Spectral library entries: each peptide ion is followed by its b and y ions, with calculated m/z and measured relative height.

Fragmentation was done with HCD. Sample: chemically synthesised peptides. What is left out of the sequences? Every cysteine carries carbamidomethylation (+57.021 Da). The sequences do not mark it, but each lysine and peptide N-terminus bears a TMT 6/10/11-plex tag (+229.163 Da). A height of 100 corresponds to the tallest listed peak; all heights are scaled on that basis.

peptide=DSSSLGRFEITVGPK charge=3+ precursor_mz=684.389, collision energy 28
237.168	12	y2++
265.679	4	y3++
315.213	3	y4++
345.197	35	b1+
376.276	20	y1+
432.229	9	b2+
466.754	54	b7++
473.328	52	y2+
519.261	7	b3+
530.350	98	y3+
540.288	10	b8++
604.809	100	b9++
606.293	13	b4+
629.418	35	y4+
661.351	30	b10++
666.896	9	y10++
711.875	43	b11++
719.377	10	b5+
723.438	6	y11++
730.466	32	y5+
761.409	40	b12++
766.954	8	y12++
776.399	7	b6+
789.920	31	b13++
810.470	14	y13++
843.550	26	y6+
853.986	41	y14++
1119.661	6	y8+

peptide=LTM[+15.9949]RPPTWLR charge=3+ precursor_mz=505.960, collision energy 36
175.119	75	y1+
288.203	5	y2+
336.695	7	y5++
343.254	20	b1+
374.223	15	b4++
385.221	36	y6++
444.302	25	b2+
463.272	6	y7++
474.282	12	y3+
521.799	8	b7++
575.330	12	y4+
587.313	3	y9++
591.337	4	b3+
614.839	8	b8++
671.381	9	b9++
672.383	47	y5+
769.436	100	y6+

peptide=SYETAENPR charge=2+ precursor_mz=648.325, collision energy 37
175.119	34	y1+
272.172	73	y2+
317.202	56	b1+
386.215	73	y3+
480.266	18	b2+
586.294	12	y5+
609.308	49	b3+
687.342	41	y6+
710.356	45	b4+
781.393	58	b5+
816.385	18	y7+
910.436	100	b6+
979.448	56	y8+
1024.479	69	b7+